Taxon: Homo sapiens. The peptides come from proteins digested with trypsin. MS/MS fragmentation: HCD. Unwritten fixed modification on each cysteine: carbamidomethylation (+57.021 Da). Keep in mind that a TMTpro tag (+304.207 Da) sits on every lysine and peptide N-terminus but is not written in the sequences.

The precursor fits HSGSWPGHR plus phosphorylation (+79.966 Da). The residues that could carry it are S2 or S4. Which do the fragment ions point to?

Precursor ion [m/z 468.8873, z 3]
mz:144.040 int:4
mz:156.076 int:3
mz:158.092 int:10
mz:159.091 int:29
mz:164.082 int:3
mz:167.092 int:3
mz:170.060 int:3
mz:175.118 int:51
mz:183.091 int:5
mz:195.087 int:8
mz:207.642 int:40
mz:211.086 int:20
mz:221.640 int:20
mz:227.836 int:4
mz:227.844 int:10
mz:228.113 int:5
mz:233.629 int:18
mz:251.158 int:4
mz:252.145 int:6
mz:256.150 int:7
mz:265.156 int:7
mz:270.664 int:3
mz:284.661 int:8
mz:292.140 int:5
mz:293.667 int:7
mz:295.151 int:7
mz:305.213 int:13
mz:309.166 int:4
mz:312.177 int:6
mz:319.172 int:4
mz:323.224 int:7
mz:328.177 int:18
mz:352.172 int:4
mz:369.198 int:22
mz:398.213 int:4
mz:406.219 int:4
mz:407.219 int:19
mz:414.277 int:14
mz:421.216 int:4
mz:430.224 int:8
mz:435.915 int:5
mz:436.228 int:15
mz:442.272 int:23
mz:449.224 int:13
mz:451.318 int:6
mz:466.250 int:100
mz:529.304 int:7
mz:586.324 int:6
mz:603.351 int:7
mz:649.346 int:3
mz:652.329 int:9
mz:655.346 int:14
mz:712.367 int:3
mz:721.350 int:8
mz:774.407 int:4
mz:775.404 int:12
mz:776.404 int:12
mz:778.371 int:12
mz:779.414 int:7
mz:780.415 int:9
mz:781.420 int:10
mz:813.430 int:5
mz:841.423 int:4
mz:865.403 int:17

Checked against b2(2+) at 265.156, b3(2+) at 293.667 and b2 at 529.304: S4 fits, no fit for S2. Modification site S4, peptide HSGS(ph)WPGHR.

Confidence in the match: almost certain, 99%
Fragment ions:
ion	m/z
y1-17	158.092
imm. W	159.091
internal-GH-28	167.092
y1	175.118
internal-GH	195.087
b1(2+)	221.640
y4(2+)	233.629
b2-18(2+)	256.150
b2(2+)	265.156
b3-18(2+)	284.661
internal-PGH	292.140
b3(2+)	293.667
y2-17	295.151
intact tag	305.213
y2	312.177
b4-98(2+)	328.177
y3-17	352.172
y3	369.198
a1	414.277
b5-98(2+)	421.216
p-98(3+)	436.228
b1	442.272
y4-17	449.224
y4	466.250
b2	529.304
b3	586.324
y5	652.329
b4-98	655.346
y6-98	721.350
y7-98	778.371
b5-98	841.423
y8-98	865.403